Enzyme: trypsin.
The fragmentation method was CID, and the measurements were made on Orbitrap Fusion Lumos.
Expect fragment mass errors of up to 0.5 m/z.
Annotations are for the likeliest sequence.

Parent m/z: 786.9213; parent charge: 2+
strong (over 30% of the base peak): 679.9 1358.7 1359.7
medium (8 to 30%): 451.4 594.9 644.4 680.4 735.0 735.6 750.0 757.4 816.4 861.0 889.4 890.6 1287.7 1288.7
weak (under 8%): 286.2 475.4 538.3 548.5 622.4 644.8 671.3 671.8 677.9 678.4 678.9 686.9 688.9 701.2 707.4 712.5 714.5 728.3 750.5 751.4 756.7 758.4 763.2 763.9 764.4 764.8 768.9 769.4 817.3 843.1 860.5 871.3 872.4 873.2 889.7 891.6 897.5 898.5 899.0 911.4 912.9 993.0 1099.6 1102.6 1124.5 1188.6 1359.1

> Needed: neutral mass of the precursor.
1571.828 Da [(m/z − 1.00728) × 2].

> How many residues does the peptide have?
The peptide has 12 residues.

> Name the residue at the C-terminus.
V, valine.

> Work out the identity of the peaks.
m/z 286.2: y3
m/z 816.4: y8
m/z 757.4: b4
m/z 911.4: b6
m/z 1188.6: b8
m/z 1287.7: b9
m/z 1358.7: b10
m/z 644.4: y6-H2O
m/z 758.4: b4 M+1
m/z 817.3: y8 M+1
m/z 1288.7: b9 M+1

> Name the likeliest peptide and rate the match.
[+304.2071]-FGTFPGNYVAPV
Confidence: 0.99

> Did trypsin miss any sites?
Count: 0.

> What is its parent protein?
Vinexin (SORBS3, O60504), residues 660 to 671.

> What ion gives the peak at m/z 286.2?
The peak at m/z 286.2 comes from y3, that is, the last 3 residues (APV), charge 1+.